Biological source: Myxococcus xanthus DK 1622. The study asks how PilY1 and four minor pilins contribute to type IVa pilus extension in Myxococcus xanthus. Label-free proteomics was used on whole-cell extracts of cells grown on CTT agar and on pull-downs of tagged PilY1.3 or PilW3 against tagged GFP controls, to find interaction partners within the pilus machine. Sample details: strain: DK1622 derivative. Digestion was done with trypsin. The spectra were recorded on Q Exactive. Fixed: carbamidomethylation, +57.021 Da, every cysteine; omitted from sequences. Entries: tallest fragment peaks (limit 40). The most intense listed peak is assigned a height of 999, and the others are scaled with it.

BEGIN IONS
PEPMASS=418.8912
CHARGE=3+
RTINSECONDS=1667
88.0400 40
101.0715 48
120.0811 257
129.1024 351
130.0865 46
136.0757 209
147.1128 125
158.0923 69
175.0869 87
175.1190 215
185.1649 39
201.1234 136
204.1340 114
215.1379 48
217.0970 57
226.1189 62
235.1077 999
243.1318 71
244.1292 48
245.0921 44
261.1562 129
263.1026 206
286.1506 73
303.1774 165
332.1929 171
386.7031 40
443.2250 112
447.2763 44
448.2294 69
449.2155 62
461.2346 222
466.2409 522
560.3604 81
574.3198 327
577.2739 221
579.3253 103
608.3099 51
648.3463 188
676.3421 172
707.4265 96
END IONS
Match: ERYQVIYGAR [0.99]
Monoisotopic mass: 1253.6517 Da
Precursor mass error: +0.1 ppm
Bond coverage: 7 of 9
Source protein: DNA-directed RNA polymerase subunit beta' (rpoC, Q1D7U2)
Residues: 984-993
Identified fragments: y4 466.24 | b4 577.27 | y1 175.12 | imm. Y 136.08 | a5 648.35 | b5 676.34 | y3 303.18 | y5 579.33 | b2 286.15 | y4-H2O 448.23 | y1-NH3 158.09 | b3 449.22 | imm. Q 101.07 | b6-NH3 2+ 386.70